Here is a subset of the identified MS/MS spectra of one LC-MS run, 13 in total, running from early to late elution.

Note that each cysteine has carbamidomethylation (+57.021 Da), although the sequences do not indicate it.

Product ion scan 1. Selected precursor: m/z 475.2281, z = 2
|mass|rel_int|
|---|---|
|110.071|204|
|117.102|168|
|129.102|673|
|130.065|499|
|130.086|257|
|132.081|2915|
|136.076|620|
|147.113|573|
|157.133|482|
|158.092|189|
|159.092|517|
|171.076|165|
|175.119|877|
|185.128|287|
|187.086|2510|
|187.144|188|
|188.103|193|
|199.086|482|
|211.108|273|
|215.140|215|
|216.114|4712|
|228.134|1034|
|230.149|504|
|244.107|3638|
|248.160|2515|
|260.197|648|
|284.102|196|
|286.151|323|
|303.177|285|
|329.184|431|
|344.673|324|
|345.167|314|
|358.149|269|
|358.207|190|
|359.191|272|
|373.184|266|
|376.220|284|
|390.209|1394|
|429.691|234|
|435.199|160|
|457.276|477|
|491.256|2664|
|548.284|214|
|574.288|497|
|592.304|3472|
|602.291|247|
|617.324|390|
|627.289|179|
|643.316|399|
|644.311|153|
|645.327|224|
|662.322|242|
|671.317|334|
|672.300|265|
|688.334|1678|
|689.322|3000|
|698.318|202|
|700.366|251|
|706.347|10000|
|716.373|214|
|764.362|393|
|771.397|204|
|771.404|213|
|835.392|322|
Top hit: GWNTTSQR
How sure: 99%
Elemental formula: C39H60N14O14
Matched intensity: 61%
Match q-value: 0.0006
Ions assigned: 158.092: y1-NH3, 159.092: immonium W, 175.119: y1, 216.114: a2, 244.107: b2, 286.151: y2-NH3, 303.177: y2, 344.673: y6-H2O^2, 345.167: y6-NH3^2, 358.149: b3, 373.184: y3-NH3, 390.209: y3, 491.256: y4, 574.288: y5-H2O, 592.304: y5, 688.334: y6-H2O, 689.322: y6-NH3, 706.347: y6

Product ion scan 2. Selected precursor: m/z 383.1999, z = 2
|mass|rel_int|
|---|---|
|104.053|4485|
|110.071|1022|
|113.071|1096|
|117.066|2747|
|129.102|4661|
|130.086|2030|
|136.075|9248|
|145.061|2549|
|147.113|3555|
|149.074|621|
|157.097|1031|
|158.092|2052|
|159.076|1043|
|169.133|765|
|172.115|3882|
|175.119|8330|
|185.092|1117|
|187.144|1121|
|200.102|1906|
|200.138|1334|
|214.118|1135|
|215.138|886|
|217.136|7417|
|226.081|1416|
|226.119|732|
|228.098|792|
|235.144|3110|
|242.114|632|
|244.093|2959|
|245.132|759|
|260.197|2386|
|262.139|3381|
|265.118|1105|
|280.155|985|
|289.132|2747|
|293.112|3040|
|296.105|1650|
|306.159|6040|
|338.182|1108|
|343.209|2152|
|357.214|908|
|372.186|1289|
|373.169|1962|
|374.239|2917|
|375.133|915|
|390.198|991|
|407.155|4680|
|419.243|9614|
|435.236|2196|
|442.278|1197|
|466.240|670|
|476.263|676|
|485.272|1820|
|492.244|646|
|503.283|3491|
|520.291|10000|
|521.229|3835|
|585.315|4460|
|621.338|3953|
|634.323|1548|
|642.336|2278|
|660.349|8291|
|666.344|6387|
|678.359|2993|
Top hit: SGTTLMR
How sure: 99%
Elemental formula: C30H56N10O11S
Matched intensity: 37%
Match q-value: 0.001
Ions assigned: 104.053: immonium M, 117.066: a2, 145.061: b2, 158.092: y1-NH3, 175.119: y1, 228.098: b3-H2O, 289.132: y2-NH3, 306.159: y2, 419.243: y3, 520.291: y4, 621.338: y5, 660.349: y6-H2O, 678.359: y6

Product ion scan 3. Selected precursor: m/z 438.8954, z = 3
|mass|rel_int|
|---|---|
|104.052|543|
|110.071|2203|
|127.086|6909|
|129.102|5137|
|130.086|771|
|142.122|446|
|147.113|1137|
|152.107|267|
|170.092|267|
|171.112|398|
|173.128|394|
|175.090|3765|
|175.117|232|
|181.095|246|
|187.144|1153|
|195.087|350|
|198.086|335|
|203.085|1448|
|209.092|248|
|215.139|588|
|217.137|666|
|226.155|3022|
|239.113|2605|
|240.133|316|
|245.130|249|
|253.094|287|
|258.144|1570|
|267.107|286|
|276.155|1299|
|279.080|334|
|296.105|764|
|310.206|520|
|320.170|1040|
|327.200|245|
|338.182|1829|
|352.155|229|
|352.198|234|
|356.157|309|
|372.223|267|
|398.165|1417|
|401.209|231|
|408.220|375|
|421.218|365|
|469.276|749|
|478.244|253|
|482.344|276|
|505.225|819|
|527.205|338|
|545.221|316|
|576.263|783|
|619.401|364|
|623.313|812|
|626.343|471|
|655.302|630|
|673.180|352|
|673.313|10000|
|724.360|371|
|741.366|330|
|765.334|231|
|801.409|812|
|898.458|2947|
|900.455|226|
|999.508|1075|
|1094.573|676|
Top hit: AMLTPKPAGGDEK
How sure: 99%
Elemental formula: C56H95N15O19S
Matched intensity: 60%
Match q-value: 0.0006
Ions assigned: 104.052: immonium M, 129.102: y1-H2O, 130.086: y1-NH3, 147.113: y1, 175.090: a2, 187.144: internal-LT-CO, 203.085: b2, 215.139: internal-LT, 217.137: internal-ML-CO, 226.155: internal-PK, 245.130: internal-ML, 258.144: y2-H2O, 276.155: y2, 327.200: internal-TPK, 398.165: internal-PAGGD, 401.209: y8^2, 505.225: y5, 576.263: y6, 655.302: y7-H2O, 673.313: y7, 801.409: y8, 898.458: y9, 999.508: y10, 1094.573: y11-H2O

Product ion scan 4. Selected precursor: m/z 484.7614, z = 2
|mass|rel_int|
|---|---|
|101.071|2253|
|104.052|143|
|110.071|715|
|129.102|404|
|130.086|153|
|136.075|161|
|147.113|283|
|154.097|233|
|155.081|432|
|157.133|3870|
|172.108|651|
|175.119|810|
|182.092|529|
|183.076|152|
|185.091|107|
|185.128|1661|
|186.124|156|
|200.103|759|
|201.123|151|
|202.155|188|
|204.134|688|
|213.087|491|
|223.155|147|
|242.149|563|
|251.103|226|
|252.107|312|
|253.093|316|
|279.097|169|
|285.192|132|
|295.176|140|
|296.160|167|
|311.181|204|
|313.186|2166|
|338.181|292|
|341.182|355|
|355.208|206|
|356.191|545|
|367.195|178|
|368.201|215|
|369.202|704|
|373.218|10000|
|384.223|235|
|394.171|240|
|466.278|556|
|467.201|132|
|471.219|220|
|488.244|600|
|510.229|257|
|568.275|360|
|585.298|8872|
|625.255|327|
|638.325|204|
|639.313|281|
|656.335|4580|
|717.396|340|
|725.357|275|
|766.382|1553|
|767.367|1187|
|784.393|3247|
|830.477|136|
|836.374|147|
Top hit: ALQAPDPTR
How sure: 99%
Elemental formula: C41H69N13O14
Matched intensity: 83%
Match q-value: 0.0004
Ions assigned: 101.071: immonium Q, 157.133: a2, 172.108: internal-QA-CO, 175.119: y1, 185.091: internal-PD-CO, 185.128: b2, 200.103: internal-QA, 213.087: internal-PD, 242.149: internal-LQ, 285.192: a3, 295.176: b3-H2O, 296.160: b3-NH3, 313.186: b3, 355.208: y3-H2O, 356.191: y3-NH3, 367.195: b4-NH3, 373.218: y3, 384.223: b4, 471.219: y4-NH3, 488.244: y4, 568.275: y5-NH3, 585.298: y5, 638.325: y6-H2O, 639.313: y6-NH3, 656.335: y6, 766.382: y7-H2O, 767.367: y7-NH3, 784.393: y7

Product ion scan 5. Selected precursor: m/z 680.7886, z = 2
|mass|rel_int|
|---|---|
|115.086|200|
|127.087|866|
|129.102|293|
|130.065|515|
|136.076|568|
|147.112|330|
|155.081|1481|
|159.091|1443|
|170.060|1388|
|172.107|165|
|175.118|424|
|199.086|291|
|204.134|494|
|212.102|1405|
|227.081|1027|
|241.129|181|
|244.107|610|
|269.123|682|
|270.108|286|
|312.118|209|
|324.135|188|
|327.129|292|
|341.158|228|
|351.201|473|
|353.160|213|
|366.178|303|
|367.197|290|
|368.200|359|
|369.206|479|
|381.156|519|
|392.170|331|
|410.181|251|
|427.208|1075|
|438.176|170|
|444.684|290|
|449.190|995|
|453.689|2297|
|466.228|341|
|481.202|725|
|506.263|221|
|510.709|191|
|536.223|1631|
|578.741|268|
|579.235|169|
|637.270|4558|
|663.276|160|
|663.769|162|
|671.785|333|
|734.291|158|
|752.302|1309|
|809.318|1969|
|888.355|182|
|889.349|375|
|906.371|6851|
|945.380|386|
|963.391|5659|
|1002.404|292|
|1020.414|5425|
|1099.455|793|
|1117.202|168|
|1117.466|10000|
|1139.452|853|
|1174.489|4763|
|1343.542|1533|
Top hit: WGPGGPGDTSGGCR
How sure: 99%
Elemental formula: C55H81N19O20S
Matched intensity: 82%
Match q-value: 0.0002
Ions assigned: 127.087: internal-GP-CO, 155.081: internal-GP, 159.091: immonium W, 175.118: y1, 212.102: internal-GPG, 244.107: b2, 269.123: internal-GPGG, 270.108: internal-PGD, 327.129: internal-GPGD, 341.158: b3, 366.178: internal-PGGPG, 392.170: y3, 444.684: y9-H2O^2, 449.190: y4, 453.689: y9^2, 481.202: internal-PGGPGD, 510.709: y11^2, 536.223: y5, 578.741: y13-H2O^2, 579.235: y13-NH3^2, 637.270: y6, 671.785: parent-H2O^2, 734.291: y7-H2O, 752.302: y7, 809.318: y8, 888.355: y9-H2O, 889.349: y9-NH3, 906.371: y9, 945.380: y10-H2O, 963.391: y10, 1002.404: y11-H2O, 1020.414: y11, 1099.455: y12-H2O, 1117.466: y12, 1174.489: y13

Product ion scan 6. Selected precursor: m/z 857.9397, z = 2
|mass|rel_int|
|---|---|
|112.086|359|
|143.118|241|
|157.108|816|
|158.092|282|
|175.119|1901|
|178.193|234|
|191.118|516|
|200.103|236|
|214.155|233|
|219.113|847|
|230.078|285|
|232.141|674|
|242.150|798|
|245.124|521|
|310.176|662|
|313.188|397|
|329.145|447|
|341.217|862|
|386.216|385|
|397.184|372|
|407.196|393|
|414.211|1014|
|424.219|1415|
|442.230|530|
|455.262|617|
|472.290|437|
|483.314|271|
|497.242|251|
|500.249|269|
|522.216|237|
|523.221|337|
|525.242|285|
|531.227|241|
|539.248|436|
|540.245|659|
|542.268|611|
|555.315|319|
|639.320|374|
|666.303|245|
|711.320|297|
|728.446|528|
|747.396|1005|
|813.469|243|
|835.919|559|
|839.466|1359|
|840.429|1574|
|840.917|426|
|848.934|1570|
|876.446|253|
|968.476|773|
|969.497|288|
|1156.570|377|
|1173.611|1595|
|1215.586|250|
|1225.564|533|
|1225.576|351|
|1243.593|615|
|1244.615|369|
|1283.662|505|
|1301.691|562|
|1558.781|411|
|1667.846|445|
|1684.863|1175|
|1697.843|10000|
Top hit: RQEQPSIESTSPISR
How sure: 99%
Elemental formula: C70H119N23O27
Matched intensity: 35%
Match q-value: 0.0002
Ions assigned: 112.086: immonium R-NH3, 157.108: y1-H2O, 158.092: y1-NH3, 175.119: y1, 245.124: y2-NH3, 386.216: a3, 397.184: b3-NH3, 414.211: b3, 455.262: y4-NH3, 472.290: y4, 525.242: b4-NH3, 542.268: b4, 639.320: b5, 747.396: y7, 848.934: parent-H2O^2, 876.446: y8, 968.476: b8, 1156.570: b10, 1173.611: y11, 1225.576: b11-H2O, 1243.593: b11, 1283.662: y12-H2O, 1301.691: y12, 1558.781: y14

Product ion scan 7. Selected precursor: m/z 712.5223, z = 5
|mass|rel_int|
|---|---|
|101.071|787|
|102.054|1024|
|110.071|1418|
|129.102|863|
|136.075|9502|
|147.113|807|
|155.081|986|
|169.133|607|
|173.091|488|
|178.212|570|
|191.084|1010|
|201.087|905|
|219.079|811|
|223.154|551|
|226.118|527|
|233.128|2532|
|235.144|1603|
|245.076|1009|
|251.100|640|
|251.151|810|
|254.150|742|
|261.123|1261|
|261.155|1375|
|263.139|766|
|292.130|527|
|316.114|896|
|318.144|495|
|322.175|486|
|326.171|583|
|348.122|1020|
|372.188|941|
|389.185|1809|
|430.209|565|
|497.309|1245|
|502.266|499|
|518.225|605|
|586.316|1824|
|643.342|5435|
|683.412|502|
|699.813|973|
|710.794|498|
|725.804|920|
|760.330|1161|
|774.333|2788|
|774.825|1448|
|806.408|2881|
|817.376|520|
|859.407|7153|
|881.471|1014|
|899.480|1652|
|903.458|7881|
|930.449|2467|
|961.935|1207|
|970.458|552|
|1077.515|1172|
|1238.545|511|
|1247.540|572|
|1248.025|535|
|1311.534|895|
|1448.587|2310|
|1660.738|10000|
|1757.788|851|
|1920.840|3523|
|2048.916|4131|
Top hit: VYCESDKEYHHVLPYQEAEDYPYGPVENK
How sure: 99%
Elemental formula: C160H224N38O53S
Matched intensity: 71%
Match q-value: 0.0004
Ions assigned: 101.071: immonium Q, 102.054: immonium E, 110.071: immonium H, 129.102: y1-H2O, 136.075: immonium Y, 147.113: y1, 155.081: internal-GP, 173.091: internal-EA-CO, 201.087: internal-EA, 233.128: internal-PY-CO, 235.144: a2, 245.076: internal-ED, 254.150: internal-GPV, 261.123: internal-PY, 261.155: y2, 263.139: b2, 292.130: internal-YQ, 316.114: internal-AED, 318.144: internal-PYG, 322.175: y6^2, 326.171: internal-PVE, 372.188: y3-H2O, 389.185: internal-PYQ, 502.266: internal-LPYQ, 518.225: internal-PYQE, 586.316: y5, 643.342: y6, 774.333: b12^2, 806.408: y7, 903.458: y8, 1311.534: b10, 1448.587: b11, 1660.738: b13, 1757.788: b14, 1920.840: b15, 2048.916: b16

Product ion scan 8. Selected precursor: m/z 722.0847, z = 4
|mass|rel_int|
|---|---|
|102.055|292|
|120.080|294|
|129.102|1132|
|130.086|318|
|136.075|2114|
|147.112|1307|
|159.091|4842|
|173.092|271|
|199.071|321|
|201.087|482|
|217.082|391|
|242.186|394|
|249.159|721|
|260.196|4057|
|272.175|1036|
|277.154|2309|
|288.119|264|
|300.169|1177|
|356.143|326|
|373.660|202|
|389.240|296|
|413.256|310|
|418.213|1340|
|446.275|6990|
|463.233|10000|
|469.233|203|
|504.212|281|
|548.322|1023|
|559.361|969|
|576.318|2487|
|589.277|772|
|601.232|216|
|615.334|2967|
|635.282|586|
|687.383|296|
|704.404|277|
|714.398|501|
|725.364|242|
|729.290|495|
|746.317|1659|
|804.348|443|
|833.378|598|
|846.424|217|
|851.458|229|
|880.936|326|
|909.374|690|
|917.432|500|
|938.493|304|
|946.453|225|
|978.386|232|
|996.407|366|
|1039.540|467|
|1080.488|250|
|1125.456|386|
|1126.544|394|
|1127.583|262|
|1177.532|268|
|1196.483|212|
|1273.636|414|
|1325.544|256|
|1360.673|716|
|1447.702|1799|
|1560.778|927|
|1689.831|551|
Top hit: KMEDNQYSEAELSSFSTSHVPEELK
How sure: 99%
Elemental formula: C123H189N31O47S
Matched intensity: 38%
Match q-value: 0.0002
Ions assigned: 102.055: immonium E, 120.080: immonium F, 129.102: y1-H2O, 130.086: y1-NH3, 136.075: immonium Y, 147.112: y1, 242.186: y2-H2O, 260.196: y2, 288.119: internal-SEA, 356.143: internal-PEE, 373.660: b6^2, 389.240: y3, 504.212: b4, 601.232: b5-NH3, 615.334: y5, 714.398: y6, 729.290: b6-NH3, 746.317: b6, 851.458: y7, 880.936: y16^2, 909.374: b7, 938.493: y8, 996.407: b8, 1039.540: y9, 1125.456: b9, 1196.483: b10, 1273.636: y11, 1360.673: y12, 1447.702: y13, 1560.778: y14, 1689.831: y15

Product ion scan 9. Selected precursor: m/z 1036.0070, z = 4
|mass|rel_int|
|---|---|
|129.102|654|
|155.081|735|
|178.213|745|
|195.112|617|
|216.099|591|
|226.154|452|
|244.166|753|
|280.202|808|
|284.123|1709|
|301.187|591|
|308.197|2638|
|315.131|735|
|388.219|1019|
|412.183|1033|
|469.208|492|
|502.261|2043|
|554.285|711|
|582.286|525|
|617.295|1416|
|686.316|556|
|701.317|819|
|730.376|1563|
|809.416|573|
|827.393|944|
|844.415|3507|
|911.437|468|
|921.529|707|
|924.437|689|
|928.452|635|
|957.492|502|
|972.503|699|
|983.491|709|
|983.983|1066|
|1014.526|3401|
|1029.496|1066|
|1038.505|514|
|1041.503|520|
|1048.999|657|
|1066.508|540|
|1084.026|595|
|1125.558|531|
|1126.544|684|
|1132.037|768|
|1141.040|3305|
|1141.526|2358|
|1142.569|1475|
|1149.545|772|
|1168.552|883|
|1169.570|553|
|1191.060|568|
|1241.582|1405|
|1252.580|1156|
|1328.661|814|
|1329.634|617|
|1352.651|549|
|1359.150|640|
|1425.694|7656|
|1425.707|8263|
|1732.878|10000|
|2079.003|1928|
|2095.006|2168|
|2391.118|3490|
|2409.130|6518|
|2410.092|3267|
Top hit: KNSQQDLNTPDTRPAGLEEADQPPLPGEQGINLDNSGPK
How sure: 99%
Elemental formula: C173H278N52O66
Matched intensity: 69%
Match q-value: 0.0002
Ions assigned: 129.102: y1-H2O, 155.081: internal-PG, 195.112: internal-PP, 216.099: internal-SQ, 226.154: y2-H2O, 244.166: y2, 284.123: internal-PGE, 301.187: y3, 308.197: internal-PPL, 315.131: internal-ADQ, 388.219: y4, 412.183: internal-ADQP, 469.208: internal-PGEQG, 502.261: y5, 582.286: internal-PGEQGI, 617.295: y6, 701.317: b6, 730.376: y7, 809.416: y16-H2O^2, 827.393: y8-NH3, 844.415: y8, 911.437: b8-NH3, 928.452: b8, 957.492: y9, 983.491: b18^2, 1014.526: y10, 1029.496: b9, 1125.558: y11-NH3, 1126.544: b10, 1132.037: b21-H2O^2, 1141.040: b21^2, 1142.569: y11, 1241.582: b11, 1328.661: y13, 1425.694: y14, 1732.878: y17, 2095.006: b19, 2391.118: b22-H2O, 2409.130: b22

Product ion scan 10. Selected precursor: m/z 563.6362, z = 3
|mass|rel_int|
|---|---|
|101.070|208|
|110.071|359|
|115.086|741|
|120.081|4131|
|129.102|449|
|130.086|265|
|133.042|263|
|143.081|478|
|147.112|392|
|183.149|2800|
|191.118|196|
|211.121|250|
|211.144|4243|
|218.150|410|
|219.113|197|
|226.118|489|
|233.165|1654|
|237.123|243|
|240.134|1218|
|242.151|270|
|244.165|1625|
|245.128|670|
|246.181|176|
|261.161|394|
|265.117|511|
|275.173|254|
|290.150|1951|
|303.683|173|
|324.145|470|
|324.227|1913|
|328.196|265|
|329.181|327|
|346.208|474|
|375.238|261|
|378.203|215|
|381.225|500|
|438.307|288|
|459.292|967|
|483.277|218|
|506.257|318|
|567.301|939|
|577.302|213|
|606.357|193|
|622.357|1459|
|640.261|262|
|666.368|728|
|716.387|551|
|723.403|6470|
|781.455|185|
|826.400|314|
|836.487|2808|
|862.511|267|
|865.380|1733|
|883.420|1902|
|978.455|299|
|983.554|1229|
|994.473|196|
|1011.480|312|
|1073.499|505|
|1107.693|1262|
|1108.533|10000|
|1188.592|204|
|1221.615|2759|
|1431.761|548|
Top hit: GSLPILPQGCVWHPK
How sure: 99%
Elemental formula: C78H121N21O19S
Matched intensity: 39%
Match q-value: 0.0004
Ions assigned: 101.070: immonium Q, 110.071: immonium H, 129.102: y1-H2O, 130.086: y1-NH3, 133.042: immonium C(cam), 147.112: y1, 191.118: y3^2, 240.134: b3-H2O, 244.165: y2, 324.227: internal-LPI, 381.225: y3, 567.301: y4, 606.357: internal-PILPQG, 666.368: y5, 716.387: y12^2, 826.400: y6, 883.420: y7, 1011.480: y8, 1108.533: y9, 1221.615: y10, 1431.761: y12

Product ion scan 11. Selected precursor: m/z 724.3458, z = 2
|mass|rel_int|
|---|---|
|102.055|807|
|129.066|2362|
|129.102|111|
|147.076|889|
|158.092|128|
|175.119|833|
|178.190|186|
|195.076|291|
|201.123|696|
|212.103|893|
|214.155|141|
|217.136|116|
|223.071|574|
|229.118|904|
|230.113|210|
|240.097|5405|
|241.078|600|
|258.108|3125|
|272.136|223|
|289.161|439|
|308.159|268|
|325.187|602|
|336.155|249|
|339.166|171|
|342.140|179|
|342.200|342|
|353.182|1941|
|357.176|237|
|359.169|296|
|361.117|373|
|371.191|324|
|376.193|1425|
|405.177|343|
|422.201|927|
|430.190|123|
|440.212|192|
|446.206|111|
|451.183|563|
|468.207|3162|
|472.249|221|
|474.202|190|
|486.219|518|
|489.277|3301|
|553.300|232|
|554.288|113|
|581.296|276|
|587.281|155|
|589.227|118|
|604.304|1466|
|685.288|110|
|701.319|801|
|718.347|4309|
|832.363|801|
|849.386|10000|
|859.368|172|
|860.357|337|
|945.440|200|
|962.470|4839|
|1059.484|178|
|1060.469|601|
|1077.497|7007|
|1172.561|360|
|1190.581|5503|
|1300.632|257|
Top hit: EQLDIMNDLSNR
How sure: 99%
Elemental formula: C58H98N18O23S
Matched intensity: 85%
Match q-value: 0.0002
Ions assigned: 102.055: a1, 158.092: y1-NH3, 175.119: y1, 201.123: internal-LS, 229.118: internal-LD, 230.113: a2, 240.097: b2-H2O, 258.108: b2, 272.136: y2-NH3, 289.161: y2, 342.200: internal-LDI, 353.182: b3-H2O, 357.176: internal-QLD, 359.169: y3-NH3, 361.117: internal-MND, 371.191: b3, 376.193: y3, 430.190: internal-NDLS, 468.207: b4-H2O, 472.249: y4-NH3, 474.202: internal-DIMN, 486.219: b4, 489.277: y4, 581.296: b5-H2O, 587.281: y5-NH3, 604.304: y5, 701.319: y6-NH3, 718.347: y6, 832.363: y7-NH3, 849.386: y7, 945.440: y8-NH3, 962.470: y8, 1059.484: y9-H2O, 1060.469: y9-NH3, 1077.497: y9, 1172.561: y10-H2O, 1190.581: y10, 1300.632: y11-H2O

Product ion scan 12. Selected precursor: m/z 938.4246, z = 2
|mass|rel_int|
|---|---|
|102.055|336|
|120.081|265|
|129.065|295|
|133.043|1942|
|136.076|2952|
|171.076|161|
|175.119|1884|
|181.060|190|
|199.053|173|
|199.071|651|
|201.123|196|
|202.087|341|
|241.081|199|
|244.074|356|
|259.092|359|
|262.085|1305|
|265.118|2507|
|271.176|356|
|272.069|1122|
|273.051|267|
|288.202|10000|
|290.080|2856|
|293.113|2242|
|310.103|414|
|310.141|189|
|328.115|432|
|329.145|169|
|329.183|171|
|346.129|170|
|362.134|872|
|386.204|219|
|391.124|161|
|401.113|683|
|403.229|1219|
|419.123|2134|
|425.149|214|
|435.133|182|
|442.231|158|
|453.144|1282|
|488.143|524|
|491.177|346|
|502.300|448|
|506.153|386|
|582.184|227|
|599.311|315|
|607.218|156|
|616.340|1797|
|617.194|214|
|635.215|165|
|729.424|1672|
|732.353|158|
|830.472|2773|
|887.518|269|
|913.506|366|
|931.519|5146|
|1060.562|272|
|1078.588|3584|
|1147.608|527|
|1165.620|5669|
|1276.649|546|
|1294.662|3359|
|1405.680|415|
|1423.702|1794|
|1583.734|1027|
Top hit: YECEESFTTLNVDIR
How sure: 99%
Elemental formula: C80H122N20O30S
Matched intensity: 90%
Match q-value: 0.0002
Ions assigned: 102.055: immonium E, 120.081: immonium F, 133.043: immonium C(cam), 136.076: immonium Y, 175.119: y1, 241.081: internal-EE-H2O, 259.092: internal-EE, 262.085: internal-EC-CO, 265.118: a2, 271.176: y2-NH3, 272.069: internal-EC-H2O, 288.202: y2, 290.080: internal-EC, 293.113: b2, 329.145: internal-NVD, 329.183: internal-TLN, 386.204: y3-NH3, 401.113: internal-ECE-H2O, 403.229: y3, 419.123: internal-ECE, 425.149: a3, 435.133: b3-H2O, 442.231: internal-LNVD, 453.144: b3, 502.300: y4, 506.153: internal-CEES, 582.184: b4, 599.311: y5-NH3, 616.340: y5, 729.424: y6, 830.472: y7, 913.506: y8-H2O, 931.519: y8, 1078.588: y9, 1147.608: y10-H2O, 1165.620: y10, 1276.649: y11-H2O, 1294.662: y11, 1423.702: y12, 1583.734: y13

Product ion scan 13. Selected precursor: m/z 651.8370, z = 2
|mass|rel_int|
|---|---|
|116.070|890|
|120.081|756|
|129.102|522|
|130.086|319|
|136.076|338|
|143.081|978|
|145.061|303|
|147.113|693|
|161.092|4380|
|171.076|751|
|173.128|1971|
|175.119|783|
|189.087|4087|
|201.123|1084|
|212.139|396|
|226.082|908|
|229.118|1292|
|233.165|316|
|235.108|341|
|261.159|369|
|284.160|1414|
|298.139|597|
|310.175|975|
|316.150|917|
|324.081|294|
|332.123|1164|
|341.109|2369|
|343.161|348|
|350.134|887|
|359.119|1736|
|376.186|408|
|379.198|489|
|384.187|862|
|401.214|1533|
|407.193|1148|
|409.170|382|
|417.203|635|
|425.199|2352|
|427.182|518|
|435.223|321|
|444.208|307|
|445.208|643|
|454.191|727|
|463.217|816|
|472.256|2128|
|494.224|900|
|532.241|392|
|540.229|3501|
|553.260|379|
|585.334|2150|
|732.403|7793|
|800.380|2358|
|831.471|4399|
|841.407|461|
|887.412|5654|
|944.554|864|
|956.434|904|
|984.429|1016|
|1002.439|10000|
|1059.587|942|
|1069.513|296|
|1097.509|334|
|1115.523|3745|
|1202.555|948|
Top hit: ENDLVFLAPER
How sure: 99%
Elemental formula: C58H91N15O19
Matched intensity: 29%
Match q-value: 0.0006
Ions assigned: 120.081: immonium F, 175.119: y1, 226.082: b2-H2O, 298.139: internal-APE, 341.109: b3-H2O, 343.161: internal-NDL, 359.119: b3, 384.187: y3-NH3, 401.214: y3, 454.191: b4-H2O, 553.260: b5-H2O, 585.334: y5, 732.403: y6, 831.471: y7, 944.554: y8, 1059.587: y9

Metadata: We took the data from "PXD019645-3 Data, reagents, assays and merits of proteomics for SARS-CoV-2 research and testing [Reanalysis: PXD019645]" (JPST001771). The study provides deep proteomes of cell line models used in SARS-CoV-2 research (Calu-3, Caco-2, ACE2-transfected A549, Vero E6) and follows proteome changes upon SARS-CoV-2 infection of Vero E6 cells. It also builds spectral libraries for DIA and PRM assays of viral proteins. Experimental condition: material: cells. enzyme=trypsin. The instrument in this experiment was Orbitrap Fusion Lumos.